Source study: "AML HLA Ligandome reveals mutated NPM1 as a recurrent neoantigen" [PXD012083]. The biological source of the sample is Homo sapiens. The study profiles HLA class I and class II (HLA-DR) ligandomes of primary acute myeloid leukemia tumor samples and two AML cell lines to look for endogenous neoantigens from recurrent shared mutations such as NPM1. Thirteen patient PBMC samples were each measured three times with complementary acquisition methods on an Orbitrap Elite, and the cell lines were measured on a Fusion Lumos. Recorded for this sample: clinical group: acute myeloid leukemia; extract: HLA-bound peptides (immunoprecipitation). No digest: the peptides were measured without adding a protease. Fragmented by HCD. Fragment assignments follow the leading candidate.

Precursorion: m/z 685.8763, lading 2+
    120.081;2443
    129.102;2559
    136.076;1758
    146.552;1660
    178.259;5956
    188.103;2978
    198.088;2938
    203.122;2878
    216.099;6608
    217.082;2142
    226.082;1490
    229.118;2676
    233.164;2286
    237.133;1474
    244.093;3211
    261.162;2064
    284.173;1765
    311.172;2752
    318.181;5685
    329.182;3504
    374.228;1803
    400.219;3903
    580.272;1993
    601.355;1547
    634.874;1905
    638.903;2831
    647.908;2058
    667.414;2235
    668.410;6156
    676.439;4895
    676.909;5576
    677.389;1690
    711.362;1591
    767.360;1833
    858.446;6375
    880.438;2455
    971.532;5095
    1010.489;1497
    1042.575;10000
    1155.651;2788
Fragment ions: y2 +HK 284.173 | y7 858.446 | y8 +I 971.532 | y9 +A 1042.575 | y10 +I 1155.651 | b2 +NT 216.099 | b3 +I 329.182 | b4 +A 400.219 | y1-H2O 129.102 | b2-H2O 198.088 | b3-H2O 311.172 | a2 188.103 | internal IF-CO 233.164 | internal VH 237.133 | internal IF 261.162 | immonium F 120.081
Match: NTIAIFQEAVHK 90%
PTMs: none | Formula: C62H99N17O18 | Backbone bonds with an ion: 5 of 11